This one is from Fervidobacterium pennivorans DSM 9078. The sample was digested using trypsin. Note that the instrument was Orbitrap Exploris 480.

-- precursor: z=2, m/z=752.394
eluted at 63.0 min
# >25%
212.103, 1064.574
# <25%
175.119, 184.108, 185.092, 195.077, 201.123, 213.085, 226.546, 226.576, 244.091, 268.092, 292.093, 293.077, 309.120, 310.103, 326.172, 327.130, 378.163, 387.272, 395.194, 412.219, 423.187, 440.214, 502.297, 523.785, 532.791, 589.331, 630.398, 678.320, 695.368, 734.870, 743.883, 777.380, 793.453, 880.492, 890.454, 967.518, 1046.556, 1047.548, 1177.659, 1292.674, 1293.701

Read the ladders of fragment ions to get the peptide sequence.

The precursor has m/z 752.394 and charge 2+, which gives a neutral mass of 1502.773 Da.

y ions, from the C-terminus, starting at water plus a proton (19.018):
y1 175.119: +156.101 = R
y3 387.272: +212.153 = a gap (could be L/I + V, in either order)
y4 502.297: +115.025 = D
y5 630.398: +128.101 = K
y6 793.453: +163.055 = Y
y7 880.492: +87.039 = S
y8 967.518: +87.026 = S
y9 1064.574: +97.056 = P
y10 1177.659: +113.085 = L/I
y11 1292.674: +115.015 = D
From the last y ion to the intact peptide (MH+): 211.11 = a gap (could be N + P, in either order)

b series, N-terminal residue first, counted from a proton (1.007):
b2 212.103: +211.096 = a gap (could be N + P, in either order)
b3 327.130: +115.027 = D
b4 440.214: +113.084 = L/I

So far the sequence reads [gap 211.096]DLPSSYKD[gap 212.153]R, with masses in place of the unread parts. I and L are not distinguished.

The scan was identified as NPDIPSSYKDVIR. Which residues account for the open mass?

211.096 = NP (calculated 211.096)
212.153 = VI (calculated 212.152)
Calculated mass 1502.773 Da; observed 1502.773 Da.

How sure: confident
Marked peaks: y1 = 175.12; y3 = 387.27; y4 = 502.30; y5 = 630.40; y6 = 793.45; y7 = 880.49; y8 = 967.52; y9 = 1064.57; y9++ = 532.79; y10 = 1177.66; y10++ = 589.33; y11 = 1292.67; y12++ = 695.37; b2 = 212.10; b3 = 327.13; b4 = 440.21; y9-H2O = 1046.56; y9-NH3 = 1047.55; y9-H2O++ = 523.79; b2-NH3 = 195.08; b3-H2O = 309.12; b3-NH3 = 310.10; b4-NH3 = 423.19; a2 = 184.11; a4 = 412.22; prec-NH3++ = 743.88; int. PS = 185.09; int. PD = 213.09; int. PDI = 326.17